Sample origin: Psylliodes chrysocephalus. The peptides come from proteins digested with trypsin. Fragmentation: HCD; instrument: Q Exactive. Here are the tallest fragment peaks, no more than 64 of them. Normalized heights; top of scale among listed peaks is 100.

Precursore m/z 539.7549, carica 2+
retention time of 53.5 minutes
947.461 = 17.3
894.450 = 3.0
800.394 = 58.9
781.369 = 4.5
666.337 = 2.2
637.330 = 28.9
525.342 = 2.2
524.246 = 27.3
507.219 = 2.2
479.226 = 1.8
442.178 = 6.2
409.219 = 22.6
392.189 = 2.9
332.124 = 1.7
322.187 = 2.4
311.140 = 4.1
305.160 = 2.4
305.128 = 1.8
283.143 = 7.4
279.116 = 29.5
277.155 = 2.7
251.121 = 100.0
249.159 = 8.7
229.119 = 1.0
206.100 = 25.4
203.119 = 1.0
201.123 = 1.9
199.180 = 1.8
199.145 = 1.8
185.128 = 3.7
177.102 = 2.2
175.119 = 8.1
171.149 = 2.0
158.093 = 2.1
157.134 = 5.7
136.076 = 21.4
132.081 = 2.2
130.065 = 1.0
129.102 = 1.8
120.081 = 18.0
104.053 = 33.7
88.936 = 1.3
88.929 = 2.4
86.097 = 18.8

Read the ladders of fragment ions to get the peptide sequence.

The neutral mass calculated from the precursor m/z 539.7549 and charge 2+ is 1077.495 Da.

From a start of water plus a proton (19.018), the y ions read from the C-terminal end:
y1 175.119: +156.101 = R
y2 322.187: +147.068 = F
y3 409.219: +87.032 = S
y4 524.246: +115.027 = D
y5 637.330: +113.084 = L/I
y6 800.394: +163.064 = Y
y7 947.461: +147.067 = F
Step from the last y ion to MH+: 131.04 = M

Reading the b ions from the N-terminus, with a proton (1.007) as the start:
b2 279.116: +278.109 = perhaps D + Y, or F + M (order unknown)
b3 442.178: +163.062 = Y

For the matched peptide, MFYIDSFR, the calculated mass is 1077.495 Da. Telling L from I takes more than these masses.

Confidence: 0.99
Identified fragments: 86.10 is immonium L/I | 104.05 is immonium M | 120.08 is immonium F | 136.08 is immonium Y | 158.09 is y(1)-NH3+ | 175.12 is y(1)+ | 201.12 is internal-ID-CO | 229.12 is internal-ID | 249.16 is internal-YI-CO | 251.12 is a(2)+ | 277.16 is internal-YI | 279.12 is b(2)+ | 283.14 is internal-FY-CO | 305.16 is y(2)-NH3+ | 311.14 is internal-FY | 322.19 is y(2)+ | 392.19 is y(3)-NH3+ | 409.22 is y(3)+ | 442.18 is b(3)+ | 507.22 is y(4)-NH3+ | 524.25 is y(4)+ | 637.33 is y(5)+ | 800.39 is y(6)+ | 947.46 is y(7)+